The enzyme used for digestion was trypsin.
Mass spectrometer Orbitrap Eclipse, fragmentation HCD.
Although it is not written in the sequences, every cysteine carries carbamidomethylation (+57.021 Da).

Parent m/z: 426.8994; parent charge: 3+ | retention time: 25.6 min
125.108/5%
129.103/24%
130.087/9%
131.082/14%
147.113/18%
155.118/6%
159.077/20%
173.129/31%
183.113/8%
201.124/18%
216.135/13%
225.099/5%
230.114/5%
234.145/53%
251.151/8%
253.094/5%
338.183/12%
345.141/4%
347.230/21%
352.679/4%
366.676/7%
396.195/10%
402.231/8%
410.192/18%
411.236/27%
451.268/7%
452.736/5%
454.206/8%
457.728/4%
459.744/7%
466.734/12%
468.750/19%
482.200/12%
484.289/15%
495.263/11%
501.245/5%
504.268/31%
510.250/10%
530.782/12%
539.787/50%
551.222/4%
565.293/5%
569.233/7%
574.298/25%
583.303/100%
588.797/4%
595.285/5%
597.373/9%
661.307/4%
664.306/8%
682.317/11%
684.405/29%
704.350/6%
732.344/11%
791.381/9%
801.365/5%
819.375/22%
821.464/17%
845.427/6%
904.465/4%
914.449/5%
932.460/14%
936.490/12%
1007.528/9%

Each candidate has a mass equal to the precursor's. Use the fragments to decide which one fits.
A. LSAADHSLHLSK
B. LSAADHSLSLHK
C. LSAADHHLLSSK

Answer: A (LSAADHSLHLSK). A count of matched b and y ions gives 19 for A, 15 for B and 16 for C.

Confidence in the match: 99%
Marked peaks: {"583.303": "y11^2+", "234.145": "y2", "539.787": "y10^2+", "173.129": "a2", "504.268": "y9^2+", "684.405": "y6", "411.236": "y7^2+", "574.298": "y11-H2O^2+", "129.103": "y1-H2O", "347.230": "y3", "159.077": "internal-SA", "468.750": "y8^2+", "201.124": "b2", "147.113": "y1", "821.464": "y7", "484.289": "y4", "131.082": "internal-SA-CO", "932.460": "b9", "216.135": "y2-H2O", "936.490": "y8", "466.734": "b9^2+", "338.183": "internal-HSL", "530.782": "y10-H2O^2+", "495.263": "y9-H2O^2+", "682.317": "b7", "130.087": "y1-NH3", "1007.528": "y9", "597.373": "y5", "664.306": "b7-H2O", "402.231": "y7-H2O^2+", "183.113": "b2-H2O", "251.151": "internal-LH", "459.744": "y8-H2O^2+", "451.268": "internal-SLHL", "595.285": "b6", "230.114": "internal-SAA", "253.094": "internal-DH", "914.449": "b9-H2O", "225.099": "internal-HS", "457.728": "b9-H2O^2+", "345.141": "internal-SAAD", "904.465": "a9"}